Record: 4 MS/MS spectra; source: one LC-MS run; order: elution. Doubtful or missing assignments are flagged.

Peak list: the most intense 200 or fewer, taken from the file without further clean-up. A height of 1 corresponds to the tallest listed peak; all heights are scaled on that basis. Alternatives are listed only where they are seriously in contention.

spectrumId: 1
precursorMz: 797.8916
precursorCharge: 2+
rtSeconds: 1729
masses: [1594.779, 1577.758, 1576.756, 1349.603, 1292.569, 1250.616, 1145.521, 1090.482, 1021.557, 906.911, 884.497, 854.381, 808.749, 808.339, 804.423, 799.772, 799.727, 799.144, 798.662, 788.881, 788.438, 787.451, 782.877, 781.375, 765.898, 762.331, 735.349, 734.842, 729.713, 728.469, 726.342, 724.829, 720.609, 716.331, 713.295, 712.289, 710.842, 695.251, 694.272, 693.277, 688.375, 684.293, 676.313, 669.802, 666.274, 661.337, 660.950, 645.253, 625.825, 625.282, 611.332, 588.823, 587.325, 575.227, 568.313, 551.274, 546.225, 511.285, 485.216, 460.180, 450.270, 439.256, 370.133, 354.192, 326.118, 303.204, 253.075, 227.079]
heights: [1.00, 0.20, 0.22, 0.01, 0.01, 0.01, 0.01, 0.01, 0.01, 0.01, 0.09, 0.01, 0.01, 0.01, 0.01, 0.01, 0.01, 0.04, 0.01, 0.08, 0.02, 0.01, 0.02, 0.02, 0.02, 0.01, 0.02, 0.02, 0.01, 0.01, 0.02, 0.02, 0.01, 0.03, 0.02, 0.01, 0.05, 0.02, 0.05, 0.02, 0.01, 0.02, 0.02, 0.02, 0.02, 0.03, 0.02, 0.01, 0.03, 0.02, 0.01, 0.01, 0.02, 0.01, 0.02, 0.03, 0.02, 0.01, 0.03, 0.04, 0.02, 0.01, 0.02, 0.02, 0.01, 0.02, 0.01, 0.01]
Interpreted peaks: y3+ = 303.204 | y4+ = 450.270 | y5+ = 587.325 | y6+ = 688.375 | y7+ = 787.451 | y8+ = 884.497 | y9+ = 1021.557 | y9++ = 511.285 | y10++ = 568.313 | y11+ = 1250.616 | y11++ = 625.825 | y12++ = 661.337 | b4+ = 460.180 | b7+ = 808.339 | b10+ = 1145.521 | b11+ = 1292.569 | b12+ = 1349.603 | b13++ = 724.829 | b6-H2O+ = 693.277 | b6-NH3+ = 694.272 | b13-NH3++ = 716.331 | precursor-H2O++ = 788.881 | precursor+ = 1594.779
Candidate: C[+57.0215]LADNHPVTHFGVK 0.99

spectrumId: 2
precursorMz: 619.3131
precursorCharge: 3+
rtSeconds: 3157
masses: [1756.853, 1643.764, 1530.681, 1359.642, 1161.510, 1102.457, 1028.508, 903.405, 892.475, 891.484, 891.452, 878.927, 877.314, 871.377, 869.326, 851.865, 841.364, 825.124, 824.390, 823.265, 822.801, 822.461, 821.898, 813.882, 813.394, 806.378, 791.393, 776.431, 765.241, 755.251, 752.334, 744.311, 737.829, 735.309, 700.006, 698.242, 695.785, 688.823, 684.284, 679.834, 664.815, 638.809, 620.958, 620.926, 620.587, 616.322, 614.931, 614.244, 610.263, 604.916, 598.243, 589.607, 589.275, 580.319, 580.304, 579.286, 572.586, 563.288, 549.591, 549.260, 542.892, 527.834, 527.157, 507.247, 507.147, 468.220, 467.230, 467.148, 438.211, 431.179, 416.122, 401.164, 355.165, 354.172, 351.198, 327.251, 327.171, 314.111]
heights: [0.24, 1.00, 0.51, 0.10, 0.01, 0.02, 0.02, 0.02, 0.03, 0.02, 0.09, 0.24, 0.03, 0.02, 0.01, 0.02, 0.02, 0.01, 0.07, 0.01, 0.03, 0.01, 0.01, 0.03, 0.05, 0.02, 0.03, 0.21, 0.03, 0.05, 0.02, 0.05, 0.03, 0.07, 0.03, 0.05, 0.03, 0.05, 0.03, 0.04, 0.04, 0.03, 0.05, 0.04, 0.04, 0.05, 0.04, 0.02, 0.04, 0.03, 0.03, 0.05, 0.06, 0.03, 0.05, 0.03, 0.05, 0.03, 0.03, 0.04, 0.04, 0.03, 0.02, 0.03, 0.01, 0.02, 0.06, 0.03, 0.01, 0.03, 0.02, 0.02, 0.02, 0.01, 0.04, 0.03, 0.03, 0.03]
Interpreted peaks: y3+ = 467.230 | y4+ = 580.304 | y6+ = 776.431 | y7+ = 891.452 | y8+ = 1028.508 | y13+ = 1530.681 | y14+ = 1643.764 | y15+ = 1756.853 | y15++ = 878.927 | b11++ = 589.275 | b12++ = 638.809 | y4-NH3+ = 563.288 | y14-H2O++ = 813.394 | y14-NH3++ = 813.882 | LGDD internal = 401.164
Candidate: VLLGDDSQHDPVLYER 0.99

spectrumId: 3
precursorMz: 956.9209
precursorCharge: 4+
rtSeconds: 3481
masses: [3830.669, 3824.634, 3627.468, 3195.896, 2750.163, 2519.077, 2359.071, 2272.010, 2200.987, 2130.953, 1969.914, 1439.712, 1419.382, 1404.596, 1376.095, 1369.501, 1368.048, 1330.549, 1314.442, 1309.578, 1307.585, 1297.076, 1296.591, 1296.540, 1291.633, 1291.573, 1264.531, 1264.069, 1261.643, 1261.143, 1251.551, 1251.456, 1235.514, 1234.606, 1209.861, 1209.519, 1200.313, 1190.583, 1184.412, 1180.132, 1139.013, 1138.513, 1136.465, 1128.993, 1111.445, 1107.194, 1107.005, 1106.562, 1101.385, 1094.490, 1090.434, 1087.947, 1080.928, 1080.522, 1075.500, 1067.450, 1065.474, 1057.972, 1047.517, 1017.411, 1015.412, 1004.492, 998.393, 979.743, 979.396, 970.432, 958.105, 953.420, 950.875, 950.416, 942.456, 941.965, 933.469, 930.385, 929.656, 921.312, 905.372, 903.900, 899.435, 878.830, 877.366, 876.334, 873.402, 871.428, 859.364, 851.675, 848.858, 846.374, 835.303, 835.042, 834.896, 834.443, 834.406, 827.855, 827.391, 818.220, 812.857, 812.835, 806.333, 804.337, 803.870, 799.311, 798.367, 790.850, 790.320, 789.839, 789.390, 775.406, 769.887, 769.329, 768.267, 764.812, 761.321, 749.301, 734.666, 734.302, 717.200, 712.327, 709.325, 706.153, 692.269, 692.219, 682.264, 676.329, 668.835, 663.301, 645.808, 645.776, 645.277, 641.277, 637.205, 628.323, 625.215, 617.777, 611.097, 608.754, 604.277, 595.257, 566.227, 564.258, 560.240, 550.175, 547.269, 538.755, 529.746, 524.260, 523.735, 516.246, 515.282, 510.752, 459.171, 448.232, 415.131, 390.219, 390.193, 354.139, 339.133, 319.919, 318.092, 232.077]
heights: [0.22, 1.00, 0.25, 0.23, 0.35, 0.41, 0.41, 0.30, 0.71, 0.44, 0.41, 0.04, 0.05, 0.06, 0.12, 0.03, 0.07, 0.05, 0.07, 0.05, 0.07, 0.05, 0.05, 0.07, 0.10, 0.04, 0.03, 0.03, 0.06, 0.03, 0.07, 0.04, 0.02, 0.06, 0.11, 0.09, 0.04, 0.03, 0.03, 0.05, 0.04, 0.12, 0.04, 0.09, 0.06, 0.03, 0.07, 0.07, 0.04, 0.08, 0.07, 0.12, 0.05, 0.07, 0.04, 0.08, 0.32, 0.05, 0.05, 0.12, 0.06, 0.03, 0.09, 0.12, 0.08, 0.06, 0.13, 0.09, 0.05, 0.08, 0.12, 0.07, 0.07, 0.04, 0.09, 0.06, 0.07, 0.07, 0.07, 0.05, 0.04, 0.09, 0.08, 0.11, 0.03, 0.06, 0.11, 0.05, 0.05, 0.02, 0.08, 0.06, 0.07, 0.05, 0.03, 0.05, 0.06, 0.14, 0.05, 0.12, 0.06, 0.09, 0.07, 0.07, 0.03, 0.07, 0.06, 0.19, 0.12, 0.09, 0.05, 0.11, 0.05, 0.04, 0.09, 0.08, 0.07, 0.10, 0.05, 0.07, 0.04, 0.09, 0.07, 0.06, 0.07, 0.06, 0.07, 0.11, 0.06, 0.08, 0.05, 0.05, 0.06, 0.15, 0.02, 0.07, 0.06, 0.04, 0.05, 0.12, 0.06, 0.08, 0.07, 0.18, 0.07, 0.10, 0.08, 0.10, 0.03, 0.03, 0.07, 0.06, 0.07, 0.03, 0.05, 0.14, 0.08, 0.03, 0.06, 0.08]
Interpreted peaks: y12++ = 645.808 | y15++ = 834.406 | y18++ = 941.965 | y19+ = 1969.914 | y20++ = 1065.474 | y21+ = 2200.987 | y22+ = 2272.010 | y23+ = 2359.071 | y24+ = 2519.077 | y26+ = 2750.163 | b6+ = 628.323 | b7+ = 775.406 | b11++ = 617.777 | y5-H2O+ = 515.282 | y24-NH3++ = 1251.551 | b8-H2O+ = 871.428
Candidate: VVGKDEFNNAC[+57.0215]AC[+57.0215]SAAC[+57.0215]SSGAMVFGDVNDKESEVAK selected as M+1 0.30 or VVGKDEFNN[+0.9840]AC[+57.0215]AC[+57.0215]SAAC[+57.0215]SSGAMVFGDVNDKESEVAK 0.10 or VVGKDEFN[+0.9840]NAC[+57.0215]AC[+57.0215]SAAC[+57.0215]SSGAMVFGDVNDKESEVAK 0.10 or something unlisted 0.50

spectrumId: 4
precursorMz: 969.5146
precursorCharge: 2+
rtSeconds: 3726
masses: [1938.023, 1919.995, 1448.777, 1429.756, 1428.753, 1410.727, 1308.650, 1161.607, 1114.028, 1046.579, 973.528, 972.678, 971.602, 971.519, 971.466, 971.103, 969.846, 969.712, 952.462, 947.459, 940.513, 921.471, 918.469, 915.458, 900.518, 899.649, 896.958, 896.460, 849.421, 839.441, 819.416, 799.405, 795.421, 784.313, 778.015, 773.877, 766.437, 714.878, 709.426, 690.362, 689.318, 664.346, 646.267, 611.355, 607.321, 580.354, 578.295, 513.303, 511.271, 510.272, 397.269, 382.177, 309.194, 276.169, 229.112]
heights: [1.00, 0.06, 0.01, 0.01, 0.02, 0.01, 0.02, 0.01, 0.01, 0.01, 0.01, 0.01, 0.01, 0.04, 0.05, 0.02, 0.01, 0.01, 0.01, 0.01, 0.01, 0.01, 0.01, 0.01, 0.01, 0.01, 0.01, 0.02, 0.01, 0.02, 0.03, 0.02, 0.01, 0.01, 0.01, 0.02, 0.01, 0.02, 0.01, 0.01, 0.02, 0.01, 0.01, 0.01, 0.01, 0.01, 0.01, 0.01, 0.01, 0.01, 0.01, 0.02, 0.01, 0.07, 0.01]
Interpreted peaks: y6+ = 690.362 | y7+ = 819.416 | y8+ = 918.469 | y9+ = 1046.579 | y10+ = 1161.607 | y13+ = 1428.753 | y13++ = 714.878 | b3+ = 382.177 | b4+ = 510.272 | b5+ = 607.321 | b6+ = 664.346 | b13+ = 1448.777 | b16++ = 896.460 | y13-H2O+ = 1410.727 | b14-NH3++ = 773.877 | precursor+ = 1938.023 | b16++ iso1 = 896.958 | y13+ iso1 = 1429.756
Candidate: AYFKPGIDKVEISDLDK 0.90

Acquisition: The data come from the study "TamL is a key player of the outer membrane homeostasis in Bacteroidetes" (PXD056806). The sample comes from Flavobacterium johnsoniae. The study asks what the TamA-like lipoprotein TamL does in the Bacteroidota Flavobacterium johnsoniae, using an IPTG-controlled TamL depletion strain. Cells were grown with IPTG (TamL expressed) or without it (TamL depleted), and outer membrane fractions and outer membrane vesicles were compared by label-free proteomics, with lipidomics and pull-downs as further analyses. Sample details: medium: CYE medium. Digestion enzyme: trypsin. Measurements were performed with timsTOF Pro as the instrument.